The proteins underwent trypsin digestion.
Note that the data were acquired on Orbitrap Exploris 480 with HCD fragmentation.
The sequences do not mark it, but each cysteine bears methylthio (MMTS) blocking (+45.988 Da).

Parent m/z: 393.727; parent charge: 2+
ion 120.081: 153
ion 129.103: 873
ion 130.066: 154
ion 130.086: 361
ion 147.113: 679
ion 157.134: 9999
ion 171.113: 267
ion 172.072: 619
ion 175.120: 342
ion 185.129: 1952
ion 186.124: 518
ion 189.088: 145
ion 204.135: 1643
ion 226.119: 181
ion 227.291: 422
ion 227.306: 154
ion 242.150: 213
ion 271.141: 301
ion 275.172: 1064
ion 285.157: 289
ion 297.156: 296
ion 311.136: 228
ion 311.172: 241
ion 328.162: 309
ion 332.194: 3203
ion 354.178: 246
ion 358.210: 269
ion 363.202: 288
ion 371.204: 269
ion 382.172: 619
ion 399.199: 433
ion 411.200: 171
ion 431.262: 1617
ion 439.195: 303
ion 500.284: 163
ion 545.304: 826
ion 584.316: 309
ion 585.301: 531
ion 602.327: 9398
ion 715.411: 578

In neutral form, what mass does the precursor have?
Take the m/z, subtract 1.00728, multiply what remains by 2, and you get 785.439 Da.

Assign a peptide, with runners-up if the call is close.
ALGNVGAGK (prob. 99%)

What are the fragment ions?
157.134: a2, 602.327: y7, 332.194: y4, 185.129: b2, 204.135: y2, 431.262: y5, 275.172: y3, 129.103: y1-H2O, 545.304: y6, 147.113: y1, 172.072: internal GN, 715.411: y8, 585.301: y7-NH3, 186.124: y2-H2O, 130.086: y1-NH3, 328.162: internal GNVG, 271.141: internal GNV, 285.157: internal LGN, 358.210: y8(2+), 171.113: internal LG, 242.150: b3

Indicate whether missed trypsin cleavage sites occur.
No missed cleavages.

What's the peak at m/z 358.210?
The signal at m/z 358.210 corresponds to y8(2+), namely the last 8 residues (LGNVGAGK), charge 2+.